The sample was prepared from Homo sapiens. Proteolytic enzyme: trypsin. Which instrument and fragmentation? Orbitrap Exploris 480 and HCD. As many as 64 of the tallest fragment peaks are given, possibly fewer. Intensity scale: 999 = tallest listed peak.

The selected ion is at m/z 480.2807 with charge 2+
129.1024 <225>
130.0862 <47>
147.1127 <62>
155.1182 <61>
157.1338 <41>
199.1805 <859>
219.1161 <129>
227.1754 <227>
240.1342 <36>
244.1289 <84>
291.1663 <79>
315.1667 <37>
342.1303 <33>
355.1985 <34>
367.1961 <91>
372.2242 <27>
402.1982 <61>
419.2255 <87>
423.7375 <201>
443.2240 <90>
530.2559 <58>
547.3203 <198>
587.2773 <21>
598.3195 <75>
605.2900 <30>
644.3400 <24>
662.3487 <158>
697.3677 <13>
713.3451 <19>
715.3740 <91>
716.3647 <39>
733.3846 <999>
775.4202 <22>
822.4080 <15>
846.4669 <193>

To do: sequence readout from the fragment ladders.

Precursor at m/z 480.2807 and 2+, hence neutral mass 958.547 Da.

The y series goes from the C-terminus, and its starting value is water plus a proton (19.018):
y1 147.1127: +128.0949 = K
y3 291.1663: +144.0536 = a gap that may be G + S (this step gives no order)
y4 419.2255: +128.0592 = Q
y5 547.3203: +128.0948 = K
y6 662.3487: +115.0284 = D
y7 733.3846: +71.0359 = A
y8 846.4669: +113.0823 = L/I
From the last y ion to the intact peptide (MH+): 113.09 = L/I

Combined: LLADKQ{144.0536}K. These steps give only the mass of each gap. Mass does not tell L from I, so L stands for either.

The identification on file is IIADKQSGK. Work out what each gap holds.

144.0536 Da is SG, whose residues add up to 144.053.
The whole peptide comes to 958.545 Da, against 958.547 measured.

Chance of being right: 0.99
Fragment ions: y1 +K = 147.1127; y3 +SG = 291.1663; y4 +Q = 419.2255; y5 +K = 547.3203; y6 +D = 662.3487; y7 +A = 733.3846; y7++ = 367.1961; y8 +I = 846.4669; y8++ = 423.7375; b2 +II = 227.1754; y1-H2O = 129.1024; y1-NH3 = 130.0862; y4-NH3 = 402.1982; y6-H2O = 644.3400; y7-H2O = 715.3740; y7-NH3 = 716.3647; a2 = 199.1805; int DK = 244.1289; int ADK = 315.1667; int ADKQ = 443.2240